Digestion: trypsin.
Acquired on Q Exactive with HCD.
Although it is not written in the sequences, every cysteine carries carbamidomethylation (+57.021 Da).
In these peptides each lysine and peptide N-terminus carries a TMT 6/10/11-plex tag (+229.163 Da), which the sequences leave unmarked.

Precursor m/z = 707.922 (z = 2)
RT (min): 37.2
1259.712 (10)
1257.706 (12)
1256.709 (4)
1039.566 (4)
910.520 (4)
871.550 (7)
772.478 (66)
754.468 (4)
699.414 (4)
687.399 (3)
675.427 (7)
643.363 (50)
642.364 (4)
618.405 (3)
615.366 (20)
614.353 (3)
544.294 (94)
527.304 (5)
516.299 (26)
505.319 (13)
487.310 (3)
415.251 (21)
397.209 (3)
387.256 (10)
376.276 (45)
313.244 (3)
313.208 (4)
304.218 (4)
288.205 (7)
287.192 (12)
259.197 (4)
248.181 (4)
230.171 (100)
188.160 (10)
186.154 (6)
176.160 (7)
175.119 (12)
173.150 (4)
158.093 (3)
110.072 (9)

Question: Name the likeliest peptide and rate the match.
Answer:
  GQEVPGLEK, probability 0.99

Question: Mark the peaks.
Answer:
m/z 376.276: y1
m/z 505.319: y2
m/z 618.405: y3
m/z 675.427: y4
m/z 772.478: y5
m/z 871.550: y6
m/z 287.192: b1
m/z 415.251: b2
m/z 544.294: b3
m/z 643.363: b4
m/z 910.520: b7
m/z 1039.566: b8
m/z 487.310: y2-H2O
m/z 754.468: y5-H2O
m/z 259.197: a1
m/z 387.256: a2
m/z 516.299: a3
m/z 615.366: a4
m/z 397.209: int. PGLE
m/z 230.171: whole tag

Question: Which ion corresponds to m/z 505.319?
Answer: The ion at m/z 505.319 is y2, corresponding to the last 2 residues (EK), charge 1+.

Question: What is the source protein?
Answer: Peroxisomal biogenesis factor 39 (Pex39, Q9D727), residues 42 to 50.

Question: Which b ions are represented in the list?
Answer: b1, b2, b3, b4, b7 and b8.

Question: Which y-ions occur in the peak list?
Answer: y1, y2, y3, y4, y5 and y6.